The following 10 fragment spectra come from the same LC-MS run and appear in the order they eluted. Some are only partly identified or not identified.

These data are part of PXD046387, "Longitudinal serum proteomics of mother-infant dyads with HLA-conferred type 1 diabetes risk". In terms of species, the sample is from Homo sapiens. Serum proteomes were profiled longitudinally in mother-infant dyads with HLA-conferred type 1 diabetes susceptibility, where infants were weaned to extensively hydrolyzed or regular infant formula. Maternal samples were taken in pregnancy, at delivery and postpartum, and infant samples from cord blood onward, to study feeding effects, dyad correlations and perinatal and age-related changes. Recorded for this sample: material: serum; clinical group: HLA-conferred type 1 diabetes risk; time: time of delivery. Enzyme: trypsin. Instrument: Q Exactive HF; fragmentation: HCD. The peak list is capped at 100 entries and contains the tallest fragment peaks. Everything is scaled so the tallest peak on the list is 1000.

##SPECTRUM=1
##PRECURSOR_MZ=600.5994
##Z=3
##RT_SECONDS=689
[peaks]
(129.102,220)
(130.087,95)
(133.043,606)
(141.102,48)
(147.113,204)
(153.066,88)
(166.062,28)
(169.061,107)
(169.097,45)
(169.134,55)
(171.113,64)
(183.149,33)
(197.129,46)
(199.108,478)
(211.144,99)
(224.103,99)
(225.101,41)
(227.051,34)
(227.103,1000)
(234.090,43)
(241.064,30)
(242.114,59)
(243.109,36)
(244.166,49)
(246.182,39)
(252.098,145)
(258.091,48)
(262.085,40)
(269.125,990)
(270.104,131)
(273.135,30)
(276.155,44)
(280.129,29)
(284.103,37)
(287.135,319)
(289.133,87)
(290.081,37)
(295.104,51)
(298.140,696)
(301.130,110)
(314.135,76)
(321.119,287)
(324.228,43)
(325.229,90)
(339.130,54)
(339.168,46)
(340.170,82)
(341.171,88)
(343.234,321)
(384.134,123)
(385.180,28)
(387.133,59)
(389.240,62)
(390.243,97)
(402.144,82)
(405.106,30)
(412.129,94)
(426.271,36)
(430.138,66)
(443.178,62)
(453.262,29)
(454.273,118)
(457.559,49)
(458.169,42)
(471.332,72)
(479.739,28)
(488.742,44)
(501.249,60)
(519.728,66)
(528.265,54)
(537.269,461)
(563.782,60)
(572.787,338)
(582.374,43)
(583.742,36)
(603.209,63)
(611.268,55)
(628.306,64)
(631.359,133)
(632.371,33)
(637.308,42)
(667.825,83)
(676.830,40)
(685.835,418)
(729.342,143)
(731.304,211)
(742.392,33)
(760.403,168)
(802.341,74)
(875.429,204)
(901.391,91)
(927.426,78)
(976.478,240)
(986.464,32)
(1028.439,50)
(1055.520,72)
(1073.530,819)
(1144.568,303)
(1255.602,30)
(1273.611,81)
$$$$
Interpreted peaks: nothing assigned
Rank 1: unassigned

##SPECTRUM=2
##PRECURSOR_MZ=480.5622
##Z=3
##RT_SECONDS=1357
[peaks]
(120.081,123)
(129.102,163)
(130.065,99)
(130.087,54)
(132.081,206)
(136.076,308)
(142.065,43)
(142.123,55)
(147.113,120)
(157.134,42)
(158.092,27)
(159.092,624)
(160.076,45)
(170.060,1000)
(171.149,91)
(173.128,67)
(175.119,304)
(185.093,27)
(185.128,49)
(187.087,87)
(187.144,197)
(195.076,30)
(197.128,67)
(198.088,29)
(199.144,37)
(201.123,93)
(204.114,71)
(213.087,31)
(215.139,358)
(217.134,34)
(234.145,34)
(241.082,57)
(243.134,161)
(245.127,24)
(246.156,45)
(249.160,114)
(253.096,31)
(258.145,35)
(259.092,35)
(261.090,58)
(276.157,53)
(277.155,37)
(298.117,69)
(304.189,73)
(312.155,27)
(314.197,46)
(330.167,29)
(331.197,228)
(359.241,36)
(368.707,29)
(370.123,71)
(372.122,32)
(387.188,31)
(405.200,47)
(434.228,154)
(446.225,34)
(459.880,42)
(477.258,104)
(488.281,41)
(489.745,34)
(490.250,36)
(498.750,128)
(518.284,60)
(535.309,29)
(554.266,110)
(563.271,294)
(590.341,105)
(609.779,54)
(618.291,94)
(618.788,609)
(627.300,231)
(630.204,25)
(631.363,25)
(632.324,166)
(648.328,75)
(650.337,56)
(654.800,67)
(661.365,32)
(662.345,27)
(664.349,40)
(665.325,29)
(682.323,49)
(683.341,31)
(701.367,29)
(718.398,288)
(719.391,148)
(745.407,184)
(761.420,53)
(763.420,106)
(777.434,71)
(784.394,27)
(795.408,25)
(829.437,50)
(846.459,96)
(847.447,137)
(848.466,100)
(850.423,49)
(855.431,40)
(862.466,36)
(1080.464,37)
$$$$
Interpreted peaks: nothing assigned
Rank 1: none found

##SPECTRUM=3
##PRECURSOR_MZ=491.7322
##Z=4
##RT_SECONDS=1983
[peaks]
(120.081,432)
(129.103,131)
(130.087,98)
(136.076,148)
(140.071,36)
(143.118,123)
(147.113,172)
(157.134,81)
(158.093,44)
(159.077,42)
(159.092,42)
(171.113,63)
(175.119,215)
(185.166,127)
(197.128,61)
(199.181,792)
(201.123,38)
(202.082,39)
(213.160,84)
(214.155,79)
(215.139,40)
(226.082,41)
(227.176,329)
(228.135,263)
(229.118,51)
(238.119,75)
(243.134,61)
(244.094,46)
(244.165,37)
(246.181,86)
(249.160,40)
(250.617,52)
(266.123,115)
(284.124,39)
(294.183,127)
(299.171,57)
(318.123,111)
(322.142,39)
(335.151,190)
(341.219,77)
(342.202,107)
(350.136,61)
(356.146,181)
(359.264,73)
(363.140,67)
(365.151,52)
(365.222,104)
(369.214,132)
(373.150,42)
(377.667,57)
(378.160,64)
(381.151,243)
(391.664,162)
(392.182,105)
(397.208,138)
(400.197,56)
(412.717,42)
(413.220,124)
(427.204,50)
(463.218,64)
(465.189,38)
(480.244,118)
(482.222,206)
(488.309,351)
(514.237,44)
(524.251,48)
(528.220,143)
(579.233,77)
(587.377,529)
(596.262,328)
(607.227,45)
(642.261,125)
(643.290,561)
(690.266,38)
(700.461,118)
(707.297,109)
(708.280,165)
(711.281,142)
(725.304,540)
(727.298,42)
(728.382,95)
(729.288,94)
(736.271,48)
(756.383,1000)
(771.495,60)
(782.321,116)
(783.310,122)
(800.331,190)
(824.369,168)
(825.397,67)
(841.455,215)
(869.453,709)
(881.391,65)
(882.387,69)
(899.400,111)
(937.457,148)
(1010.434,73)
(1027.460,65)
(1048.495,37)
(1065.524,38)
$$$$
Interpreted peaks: y1 at 175.12; y2 at 335.15; y3 at 482.22; y4 at 596.26; y5 at 725.30; y6 at 824.37; y7 at 937.46; y8 at 1065.52; b2 at 266.12; b3 at 381.15; b4 at 528.22; b5 at 642.26; b6 at 729.29; b6(2+) at 365.15; b7 at 800.33; b8 at 899.40; b9 at 1027.46; b9(2+) at 514.24; y1-17 at 158.09; y2-17 at 318.12; y3-17 at 465.19; y4-17 at 579.23; y5-18 at 707.30; y5-17 at 708.28; y8-17 at 1048.50; y8-18(2+) at 524.25; b3-18 at 363.14; b6-18 at 711.28; b6-18(2+) at 356.15; b7-18 at 782.32; b7-17 at 783.31; b7-18(2+) at 391.66; b8-18 at 881.39; b9-17 at 1010.43; int. AVQ at 299.17; int. VQL at 341.22; int. LVE at 342.20; imm. F at 120.08; b8-18+i at 882.39
Rank 1: HQDFNSAVQLVENFC[Carbamidomethyl]R - 0.99
Share of listed intensity explained: 38%

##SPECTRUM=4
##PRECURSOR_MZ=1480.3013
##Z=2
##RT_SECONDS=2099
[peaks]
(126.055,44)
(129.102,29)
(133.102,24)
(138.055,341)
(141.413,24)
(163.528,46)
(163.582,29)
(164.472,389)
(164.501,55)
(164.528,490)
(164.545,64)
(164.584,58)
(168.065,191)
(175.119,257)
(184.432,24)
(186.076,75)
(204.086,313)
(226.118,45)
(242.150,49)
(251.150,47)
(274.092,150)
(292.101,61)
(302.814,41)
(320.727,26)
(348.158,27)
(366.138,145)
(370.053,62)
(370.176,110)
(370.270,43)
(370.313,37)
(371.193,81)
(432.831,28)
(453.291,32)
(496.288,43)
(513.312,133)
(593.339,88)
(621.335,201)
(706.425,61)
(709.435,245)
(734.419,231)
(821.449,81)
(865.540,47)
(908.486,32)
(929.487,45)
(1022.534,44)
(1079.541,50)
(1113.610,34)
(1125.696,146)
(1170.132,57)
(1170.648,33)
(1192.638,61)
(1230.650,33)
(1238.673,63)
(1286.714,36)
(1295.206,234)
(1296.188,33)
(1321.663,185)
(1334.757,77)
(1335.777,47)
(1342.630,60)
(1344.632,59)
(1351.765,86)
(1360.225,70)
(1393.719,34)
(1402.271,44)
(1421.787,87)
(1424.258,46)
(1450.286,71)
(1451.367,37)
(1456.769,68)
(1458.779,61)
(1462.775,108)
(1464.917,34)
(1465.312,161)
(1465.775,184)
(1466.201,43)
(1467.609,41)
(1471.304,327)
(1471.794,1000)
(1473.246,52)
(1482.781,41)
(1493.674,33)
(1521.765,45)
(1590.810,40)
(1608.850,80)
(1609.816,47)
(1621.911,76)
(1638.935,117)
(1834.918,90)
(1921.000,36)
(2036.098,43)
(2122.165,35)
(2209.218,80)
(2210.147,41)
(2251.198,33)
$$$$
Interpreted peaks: y1 at 175.12; y4 at 513.31; y6 at 709.44; y7 at 865.54; y9 at 1125.70; y11 at 1351.77; y14 at 1638.94; y20(2+) at 1113.61; y21(2+) at 1170.13; y22(2+) at 1238.67; y23(2+) at 1295.21; b2 at 242.15; b3 at 371.19; b5 at 621.34; b6 at 734.42; b7 at 821.45; b8 at 908.49; b9 at 1022.53; b10 at 1079.54; b11 at 1192.64; b12 at 1321.66; b14 at 1521.77; b15 at 1608.85; b17 at 1834.92; b20 at 2251.20; y4-17 at 496.29; y11-17 at 1334.76; y12-17 at 1421.79; y14-17 at 1621.91; y19-17 at 2122.17; y23-17(2+) at 1286.71; b15-18 at 1590.81; a5 at 593.34; a6 at 706.43; precursor-18(2+) at 1471.30; precursor-17(2+) at 1471.79; int. PQ at 226.12; int. LH at 251.15
Rank 1: LQELHLSSNGLESLSPEFLRPVPQLR - 0.99
Share of listed intensity explained: 50%

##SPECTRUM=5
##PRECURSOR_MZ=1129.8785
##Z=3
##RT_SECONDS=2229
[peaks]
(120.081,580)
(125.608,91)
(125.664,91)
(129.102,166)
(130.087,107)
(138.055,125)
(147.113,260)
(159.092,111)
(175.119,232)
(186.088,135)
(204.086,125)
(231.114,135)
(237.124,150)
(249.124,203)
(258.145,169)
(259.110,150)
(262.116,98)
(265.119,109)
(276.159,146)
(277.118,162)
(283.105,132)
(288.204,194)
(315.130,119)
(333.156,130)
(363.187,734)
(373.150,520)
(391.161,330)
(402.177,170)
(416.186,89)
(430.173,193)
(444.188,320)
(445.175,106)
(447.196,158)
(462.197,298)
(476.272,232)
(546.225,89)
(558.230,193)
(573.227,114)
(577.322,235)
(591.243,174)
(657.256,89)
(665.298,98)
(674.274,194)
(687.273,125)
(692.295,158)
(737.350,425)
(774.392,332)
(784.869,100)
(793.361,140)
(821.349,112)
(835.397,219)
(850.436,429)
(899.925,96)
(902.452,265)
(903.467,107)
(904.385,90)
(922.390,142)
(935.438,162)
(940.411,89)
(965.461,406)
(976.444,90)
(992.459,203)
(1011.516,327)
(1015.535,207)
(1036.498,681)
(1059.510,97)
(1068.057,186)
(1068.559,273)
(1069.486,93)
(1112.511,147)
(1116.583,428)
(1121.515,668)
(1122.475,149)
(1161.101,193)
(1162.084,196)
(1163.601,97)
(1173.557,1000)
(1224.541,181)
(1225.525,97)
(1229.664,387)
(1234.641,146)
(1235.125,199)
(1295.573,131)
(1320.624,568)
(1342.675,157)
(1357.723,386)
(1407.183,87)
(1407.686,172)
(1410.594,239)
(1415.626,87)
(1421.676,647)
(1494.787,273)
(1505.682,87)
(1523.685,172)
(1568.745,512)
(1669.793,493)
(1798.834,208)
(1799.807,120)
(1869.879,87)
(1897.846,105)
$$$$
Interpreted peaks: y1 at 175.12; y2 at 288.20; y6 at 774.39; y7 at 902.45; y8 at 1015.54; y9 at 1116.58; y10 at 1229.66; y11 at 1357.72; y12 at 1494.79; y17(2+) at 1011.52; y18(2+) at 1068.06; y19(2+) at 1161.10; y20(2+) at 1234.64; y22(2+) at 1342.68; y23(2+) at 1407.18; b4 at 333.16; b5 at 447.20; b5-17 at 430.17; b6-17 at 558.23; b7-17 at 687.27; imm. F at 120.08; imm. W at 159.09; y18(2+)+i at 1068.56; y23(2+)+i at 1407.69
Rank 1: AGFGNQESEFWLGNENLHQLTLQGNWELR - 0.99
Share of listed intensity explained: 26%
Further peaks fit a co-eluting peptide: EFNAETFTFHADIC[Carbamidomethyl]TLSEK (2+, m/z 1130.52): y1 at 147.11; b2 at 277.12; y3 at 363.19; b3 at 391.16; b4 at 462.20; y4 at 476.27; y5 at 577.32; b5 at 591.24; b6 at 692.30; y6 at 737.35; y7 at 850.44; b8 at 940.41; y8 at 965.46; y9 at 1036.50; y10 at 1173.56; b10 at 1224.54; b11 at 1295.57; y11 at 1320.62; b12 at 1410.59; y12 at 1421.68; b13 at 1523.69; y13 at 1568.75; y14 at 1669.79; y15 at 1798.83; y16 at 1869.88; b16 at 1897.85

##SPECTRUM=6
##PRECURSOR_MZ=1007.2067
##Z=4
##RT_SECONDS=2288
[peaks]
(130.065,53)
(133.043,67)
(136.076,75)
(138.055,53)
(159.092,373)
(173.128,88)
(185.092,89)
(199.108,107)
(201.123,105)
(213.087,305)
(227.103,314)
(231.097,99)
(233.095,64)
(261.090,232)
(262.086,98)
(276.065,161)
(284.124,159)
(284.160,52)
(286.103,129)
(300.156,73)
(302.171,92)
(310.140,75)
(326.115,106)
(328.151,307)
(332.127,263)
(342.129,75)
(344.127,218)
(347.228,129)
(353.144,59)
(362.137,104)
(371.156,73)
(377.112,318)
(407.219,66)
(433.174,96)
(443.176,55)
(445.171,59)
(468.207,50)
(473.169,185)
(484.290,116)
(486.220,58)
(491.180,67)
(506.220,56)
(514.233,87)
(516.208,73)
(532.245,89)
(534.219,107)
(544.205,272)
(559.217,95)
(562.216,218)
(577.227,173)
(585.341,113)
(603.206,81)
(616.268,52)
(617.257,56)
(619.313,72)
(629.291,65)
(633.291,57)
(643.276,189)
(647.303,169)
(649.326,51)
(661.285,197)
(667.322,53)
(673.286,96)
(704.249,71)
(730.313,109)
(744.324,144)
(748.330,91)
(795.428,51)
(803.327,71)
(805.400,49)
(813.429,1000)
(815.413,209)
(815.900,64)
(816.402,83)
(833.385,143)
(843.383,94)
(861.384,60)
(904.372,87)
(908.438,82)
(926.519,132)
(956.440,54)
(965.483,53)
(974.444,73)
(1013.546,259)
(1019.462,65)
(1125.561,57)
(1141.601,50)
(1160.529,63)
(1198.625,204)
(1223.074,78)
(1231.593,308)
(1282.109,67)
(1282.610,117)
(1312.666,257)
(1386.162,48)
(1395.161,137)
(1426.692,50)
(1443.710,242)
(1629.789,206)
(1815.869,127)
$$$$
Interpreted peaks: y3 at 347.23; y4 at 484.29; y5 at 585.34; y7 at 813.43; y7(2+) at 407.22; y8 at 926.52; y9 at 1013.55; y10 at 1141.60; y11 at 1198.63; y12 at 1312.67; y13 at 1443.71; y14 at 1629.79; y15 at 1815.87; y15(2+) at 908.44; y19(2+) at 1125.56; y21(2+) at 1231.59; y22(2+) at 1282.11; y24(2+) at 1395.16; b2 at 231.10; b3 at 362.14; b4 at 491.18; b5 at 562.22; b6 at 661.29; b7 at 748.33; y7-18 at 795.43; y13-17 at 1426.69; y21-17(2+) at 1223.07; y24-18(2+) at 1386.16; b2-18 at 213.09; b3-18 at 344.13; b4-18 at 473.17; b5-18 at 544.21; b6-18 at 643.28; b7-18 at 730.31; b8-18 at 843.38; a5 at 534.22; a6 at 633.29; int. SL-28 at 173.13; int. TP at 199.11; int. SL at 201.12; int. PE at 227.10; int. TM at 233.10; int. ME at 261.09; int. TC[Carbamidomethyl] at 262.09; int. C[Carbamidomethyl]D at 276.07; int. PDA at 284.12; int. SLT-18 at 284.16; int. EAV at 300.16; int. SLT at 302.17; int. PET-18 at 310.14; int. PET at 328.15; int. MEA at 332.13; int. DPE at 342.13; int. PDAS at 371.16; int. TC[Carbamidomethyl]D at 377.11; int. TMEA at 433.17; int. DPET at 443.18; int. PDASYL at 647.30; int. PMTHSL at 667.32; imm. C(cam) at 133.04; imm. Y at 136.08; imm. W at 159.09; y22(2+)+i at 1282.61
Rank 1: ETMEAVSLTC[Carbamidomethyl]DPETPDASYLWWMNGQSLPMTHSLK - 0.99
Share of listed intensity explained: 77%

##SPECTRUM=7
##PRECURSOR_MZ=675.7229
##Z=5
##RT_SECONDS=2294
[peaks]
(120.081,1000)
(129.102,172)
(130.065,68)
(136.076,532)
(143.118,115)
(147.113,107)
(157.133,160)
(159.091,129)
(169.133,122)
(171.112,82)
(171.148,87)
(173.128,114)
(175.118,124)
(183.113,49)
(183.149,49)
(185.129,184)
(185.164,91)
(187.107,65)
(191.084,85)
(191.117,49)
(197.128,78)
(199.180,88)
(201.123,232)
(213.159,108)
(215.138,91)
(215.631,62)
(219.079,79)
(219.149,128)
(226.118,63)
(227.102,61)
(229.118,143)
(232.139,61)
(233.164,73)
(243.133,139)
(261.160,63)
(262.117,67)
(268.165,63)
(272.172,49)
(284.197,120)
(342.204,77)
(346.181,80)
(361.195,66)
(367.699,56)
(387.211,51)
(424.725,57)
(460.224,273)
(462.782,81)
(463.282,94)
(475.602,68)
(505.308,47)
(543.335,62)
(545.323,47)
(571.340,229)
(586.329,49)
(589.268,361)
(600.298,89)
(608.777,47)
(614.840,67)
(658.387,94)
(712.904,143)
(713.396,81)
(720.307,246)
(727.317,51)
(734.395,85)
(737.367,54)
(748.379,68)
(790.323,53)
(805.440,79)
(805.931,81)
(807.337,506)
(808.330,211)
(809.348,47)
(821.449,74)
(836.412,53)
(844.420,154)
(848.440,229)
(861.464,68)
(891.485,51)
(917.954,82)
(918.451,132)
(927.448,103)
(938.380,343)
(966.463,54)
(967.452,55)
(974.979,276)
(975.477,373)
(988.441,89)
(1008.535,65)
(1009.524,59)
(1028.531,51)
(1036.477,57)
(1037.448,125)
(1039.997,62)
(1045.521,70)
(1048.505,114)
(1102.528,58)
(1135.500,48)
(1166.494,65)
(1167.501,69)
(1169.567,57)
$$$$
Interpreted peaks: y1 at 175.12; y2 at 232.14; y3 at 346.18; y4 at 460.22; y5 at 589.27; y6 at 720.31; y7 at 807.34; y8 at 938.38; y9 at 1037.45; y10 at 1166.49; b3 at 361.20; b5 at 571.34; b6 at 734.40; b6(2+) at 367.70; b7 at 848.44; b7(2+) at 424.73; b13(2+) at 737.37; b15(2+) at 844.42; b16(2+) at 917.95; b17(2+) at 974.98; b18(2+) at 1048.51; b20(2+) at 1169.57; y7-17 at 790.32; b17-17(2+) at 966.46; b18-17(2+) at 1040.00; a5 at 543.34; int. LG-28 at 143.12; int. LG at 171.11; int. MS-28 at 191.08; int. EV-28 at 201.12; int. LE-28 at 215.14; int. MS at 219.08; int. EV at 229.12; int. FL-28 at 233.16; int. LE at 243.13; int. FL at 261.16; int. FN at 262.12; int. LEV at 342.20; imm. F at 120.08; imm. Y at 136.08; b16(2+)+i at 918.45; b17(2+)+i at 975.48; y10+i at 1167.50
Rank 1: GRFPLYNLGFGHNVDFNFLEVMSMENNGR - 0.99
Share of listed intensity explained: 61%

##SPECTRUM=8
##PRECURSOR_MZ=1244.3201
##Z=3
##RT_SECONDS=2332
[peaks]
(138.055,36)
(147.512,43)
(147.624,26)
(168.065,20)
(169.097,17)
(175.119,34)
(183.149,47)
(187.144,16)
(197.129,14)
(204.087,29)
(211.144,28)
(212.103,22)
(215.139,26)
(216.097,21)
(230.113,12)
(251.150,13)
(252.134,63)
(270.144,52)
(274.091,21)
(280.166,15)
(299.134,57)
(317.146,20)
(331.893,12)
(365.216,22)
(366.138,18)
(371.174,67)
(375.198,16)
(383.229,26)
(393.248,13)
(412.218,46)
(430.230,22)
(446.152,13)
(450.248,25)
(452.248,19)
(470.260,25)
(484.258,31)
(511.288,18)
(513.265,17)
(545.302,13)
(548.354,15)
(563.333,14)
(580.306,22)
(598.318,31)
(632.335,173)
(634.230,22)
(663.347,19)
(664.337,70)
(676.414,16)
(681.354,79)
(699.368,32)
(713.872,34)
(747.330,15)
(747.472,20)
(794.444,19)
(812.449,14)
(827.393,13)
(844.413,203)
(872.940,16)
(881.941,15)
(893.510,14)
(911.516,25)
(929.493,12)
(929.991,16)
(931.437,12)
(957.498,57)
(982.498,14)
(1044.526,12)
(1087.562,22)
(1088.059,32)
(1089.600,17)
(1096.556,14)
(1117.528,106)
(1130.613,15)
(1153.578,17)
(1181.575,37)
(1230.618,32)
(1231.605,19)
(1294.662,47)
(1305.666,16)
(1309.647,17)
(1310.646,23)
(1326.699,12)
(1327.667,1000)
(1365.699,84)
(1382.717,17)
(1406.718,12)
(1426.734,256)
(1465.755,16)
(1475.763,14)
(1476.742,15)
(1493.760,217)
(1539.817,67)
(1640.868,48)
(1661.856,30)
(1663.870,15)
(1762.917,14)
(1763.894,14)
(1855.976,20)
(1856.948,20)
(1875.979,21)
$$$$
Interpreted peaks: y1 at 175.12; y3 at 375.20; y5 at 545.30; y6 at 632.34; y8 at 844.41; y9 at 957.50; y10 at 1117.53; y11 at 1230.62; y12 at 1327.67; y12(2+) at 664.34; y13 at 1426.73; y13(2+) at 713.87; y14 at 1539.82; y15 at 1640.87; b6 at 634.23; b9 at 931.44; b10 at 1044.53; b11 at 1181.58; b12 at 1294.66; b13 at 1365.70; b14 at 1493.76; b16 at 1661.86; b18 at 1875.98; b21(2+) at 1096.56; y8-17 at 827.39; y12-18 at 1309.65; y12-17 at 1310.65; b14-17 at 1476.74; b17-18(2+) at 872.94; b18-18(2+) at 929.49; b21-18(2+) at 1087.56; b21-17(2+) at 1088.06; a11 at 1153.58; a14 at 1465.76; int. PA at 169.10; int. PI-28 at 183.15; int. TL-28 at 187.14; int. VP at 197.13; int. PI at 211.14; int. QT-18 at 212.10; int. TL at 215.14; int. SQ at 216.10; int. QT at 230.11; int. LH at 251.15; int. PAT-18 at 252.13; int. PAT at 270.14; int. SQT-18 at 299.13; int. SQT at 317.15; int. PIC[Carbamidomethyl] at 371.17; int. PATL at 383.23; int. TLSQ at 430.23; int. TDND at 446.15; int. HLAQ at 450.25; int. PATLS at 470.26; int. PIC[Carbamidomethyl]L at 484.26; int. PATLSQ at 598.32; b18-18(2+)+i at 929.99
Rank 1: STTDNDIALLHLAQPATLSQTIVPIC[Carbamidomethyl]LPDSGLAER - 0.99
Share of listed intensity explained: 79%

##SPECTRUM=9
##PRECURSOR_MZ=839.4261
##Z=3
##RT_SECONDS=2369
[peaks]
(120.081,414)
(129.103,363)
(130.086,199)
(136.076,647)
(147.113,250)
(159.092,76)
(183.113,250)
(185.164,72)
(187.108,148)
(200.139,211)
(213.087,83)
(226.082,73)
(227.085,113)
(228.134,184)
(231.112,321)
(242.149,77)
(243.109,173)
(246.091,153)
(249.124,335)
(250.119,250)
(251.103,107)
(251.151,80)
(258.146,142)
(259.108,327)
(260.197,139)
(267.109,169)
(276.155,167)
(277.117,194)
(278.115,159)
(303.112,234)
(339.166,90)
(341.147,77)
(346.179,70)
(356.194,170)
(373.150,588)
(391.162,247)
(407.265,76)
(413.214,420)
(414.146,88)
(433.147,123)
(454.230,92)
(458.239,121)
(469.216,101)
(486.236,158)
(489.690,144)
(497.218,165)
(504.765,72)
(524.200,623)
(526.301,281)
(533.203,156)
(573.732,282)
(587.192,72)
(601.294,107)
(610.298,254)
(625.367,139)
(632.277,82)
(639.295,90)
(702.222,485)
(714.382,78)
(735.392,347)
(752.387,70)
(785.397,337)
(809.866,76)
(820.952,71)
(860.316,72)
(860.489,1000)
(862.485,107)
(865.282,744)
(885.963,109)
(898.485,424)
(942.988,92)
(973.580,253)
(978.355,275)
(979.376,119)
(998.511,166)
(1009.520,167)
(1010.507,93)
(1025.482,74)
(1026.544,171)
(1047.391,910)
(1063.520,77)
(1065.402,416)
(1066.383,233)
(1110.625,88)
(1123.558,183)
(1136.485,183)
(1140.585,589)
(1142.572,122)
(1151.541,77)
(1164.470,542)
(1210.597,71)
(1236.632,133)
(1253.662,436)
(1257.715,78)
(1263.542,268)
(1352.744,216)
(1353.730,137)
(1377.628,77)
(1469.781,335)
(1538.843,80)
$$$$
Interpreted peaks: y1 at 147.11; y2 at 260.20; y3 at 407.27; y7 at 860.49; y8 at 973.58; y9 at 1110.63; y10 at 1257.72; y12 at 1469.78; y12(2+) at 735.39; y15(2+) at 885.96; y16(2+) at 942.99; b2 at 277.12; b3 at 391.16; y1-18 at 129.10; y1-17 at 130.09; y17-17(2+) at 998.51; b2-18 at 259.11; b3-18 at 373.15; b4-18 at 486.24; a2 at 249.12; int. NMG at 303.11; int. PEN at 341.15; int. NLQ at 356.19; int. IPEN at 454.23; int. PDFH at 497.22; int. PENLF at 601.29; int. PDFHI at 610.30; int. PENLFL at 714.38; imm. F at 120.08
Rank 1: EFNLQNMGLPDFHIPENLFLK - 0.99
Share of listed intensity explained: 32%
Further peaks fit a co-eluting peptide: MPC[Carbamidomethyl]AEDYLSVVLNQLC[Carbamidomethyl]VLHEK (3+, m/z 840.08): y2 at 276.16; y3 at 413.21; y4 at 526.30; y5 at 625.37; y6 at 785.40; y7 at 898.49; y8 at 1026.54; y9 at 1140.59; y10 at 1253.66; y11 at 1352.74; y13 at 1538.84

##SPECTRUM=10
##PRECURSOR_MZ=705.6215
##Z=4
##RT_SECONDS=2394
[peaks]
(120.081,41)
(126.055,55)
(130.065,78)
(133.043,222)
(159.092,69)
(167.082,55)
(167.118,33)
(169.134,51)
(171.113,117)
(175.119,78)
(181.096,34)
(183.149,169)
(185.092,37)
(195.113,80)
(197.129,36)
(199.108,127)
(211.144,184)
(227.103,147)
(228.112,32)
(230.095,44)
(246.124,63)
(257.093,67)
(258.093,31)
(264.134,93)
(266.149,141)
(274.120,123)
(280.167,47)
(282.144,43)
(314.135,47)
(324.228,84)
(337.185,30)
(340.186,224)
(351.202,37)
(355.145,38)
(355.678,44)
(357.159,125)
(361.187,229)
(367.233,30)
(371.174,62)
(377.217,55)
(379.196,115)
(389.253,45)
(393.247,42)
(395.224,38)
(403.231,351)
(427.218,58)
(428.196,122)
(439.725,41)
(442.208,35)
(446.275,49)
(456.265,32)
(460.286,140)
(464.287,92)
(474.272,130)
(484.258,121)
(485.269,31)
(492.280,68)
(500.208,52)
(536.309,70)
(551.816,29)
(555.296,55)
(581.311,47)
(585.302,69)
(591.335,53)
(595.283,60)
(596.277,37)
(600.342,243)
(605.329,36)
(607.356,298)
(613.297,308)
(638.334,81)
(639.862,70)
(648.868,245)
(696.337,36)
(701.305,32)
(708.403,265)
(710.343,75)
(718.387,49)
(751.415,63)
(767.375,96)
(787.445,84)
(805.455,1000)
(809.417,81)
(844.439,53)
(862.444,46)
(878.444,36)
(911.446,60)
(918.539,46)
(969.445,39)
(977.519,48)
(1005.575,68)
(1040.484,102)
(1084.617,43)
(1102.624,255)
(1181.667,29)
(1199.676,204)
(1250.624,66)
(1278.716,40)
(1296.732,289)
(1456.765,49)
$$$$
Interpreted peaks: y1 at 175.12; y3 at 389.25; y4 at 460.29; y5 at 607.36; y6 at 708.40; y7 at 805.46; y7(2+) at 403.23; y8 at 918.54; y9 at 1005.58; y10 at 1102.62; y10(2+) at 551.82; y11 at 1199.68; y11(2+) at 600.34; y12 at 1296.73; y12(2+) at 648.87; y13 at 1456.77; b2 at 274.12; b3 at 371.17; b5 at 613.30; b6 at 710.34; b7 at 809.42; b8 at 969.45; b9 at 1040.48; b11 at 1250.62; y7-18 at 787.45; y10-18 at 1084.62; y11-18 at 1181.67; y11-18(2+) at 591.34; y12-18 at 1278.72; y12-18(2+) at 639.86; b5-18 at 595.28; a2 at 246.12; a5 at 585.30; int. SP-18 at 167.08; int. PP-28 at 167.12; int. PV-28 at 169.13; int. PT-28 at 171.11; int. PT-18 at 181.10; int. LP-28 at 183.15; int. SP at 185.09; int. PP at 195.11; int. PV at 197.13; int. PT at 199.11; int. LP at 211.14; int. PE at 227.10; int. C[Carbamidomethyl]P-28 at 230.10; int. C[Carbamidomethyl]P at 258.09; int. PPS-18 at 264.13; int. PPS at 282.14; int. SPE at 314.14; int. PII at 324.23; int. PEL at 340.19; int. C[Carbamidomethyl]PP at 355.15; int. PVC[Carbamidomethyl] at 357.16; int. PPPS at 379.20; int. SPEL at 427.22; int. PVC[Carbamidomethyl]A at 428.20; int. C[Carbamidomethyl]API at 442.21; int. PIIC[Carbamidomethyl] at 484.26; int. PPPSI at 492.28; int. PELPV at 536.31; int. PIIC[Carbamidomethyl]P at 581.31; int. PVC[Carbamidomethyl]API at 638.33; int. PELPVC[Carbamidomethyl] at 696.34; imm. F at 120.08; imm. C(cam) at 133.04; imm. W at 159.09
Rank 1: WSPELPVC[Carbamidomethyl]APIIC[Carbamidomethyl]PPPSIPTFATLR - 0.99
Share of listed intensity explained: 80%